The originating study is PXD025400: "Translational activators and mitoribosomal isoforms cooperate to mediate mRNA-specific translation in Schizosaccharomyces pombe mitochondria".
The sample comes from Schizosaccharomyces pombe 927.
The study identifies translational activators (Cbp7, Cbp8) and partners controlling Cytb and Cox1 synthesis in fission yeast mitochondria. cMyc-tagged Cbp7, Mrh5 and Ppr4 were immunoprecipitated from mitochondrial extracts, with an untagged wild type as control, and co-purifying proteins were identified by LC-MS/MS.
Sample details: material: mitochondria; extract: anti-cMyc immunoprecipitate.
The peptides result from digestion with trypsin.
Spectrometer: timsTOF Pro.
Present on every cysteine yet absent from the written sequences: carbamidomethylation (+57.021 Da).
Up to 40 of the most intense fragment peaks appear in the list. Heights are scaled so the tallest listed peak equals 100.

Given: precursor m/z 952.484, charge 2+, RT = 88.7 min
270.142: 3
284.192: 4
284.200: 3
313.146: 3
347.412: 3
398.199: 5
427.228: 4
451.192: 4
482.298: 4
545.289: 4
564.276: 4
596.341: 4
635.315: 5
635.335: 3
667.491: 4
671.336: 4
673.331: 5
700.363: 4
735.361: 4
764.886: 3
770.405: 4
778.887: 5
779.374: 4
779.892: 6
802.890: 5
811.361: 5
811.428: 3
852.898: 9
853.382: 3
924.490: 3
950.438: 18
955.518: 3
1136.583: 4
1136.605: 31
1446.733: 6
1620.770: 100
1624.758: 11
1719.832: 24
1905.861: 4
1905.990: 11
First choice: AIVPSGASTGIWEALEM[+15.9949]R (0.90)
PTMs: oxidation on M17; Calculated mass: 1902.9509 Da; Source protein: Enolase 1-1 (eno101, P40370); Organism: Schizosaccharomyces pombe
Assigned peaks: 451.192 y3 | 564.276 y4 | 635.315 y5 | 950.438 y7 | 1620.770 y15 | 1719.832 y16 | 284.200 b3 | 596.341 b7 | 700.363 y6-64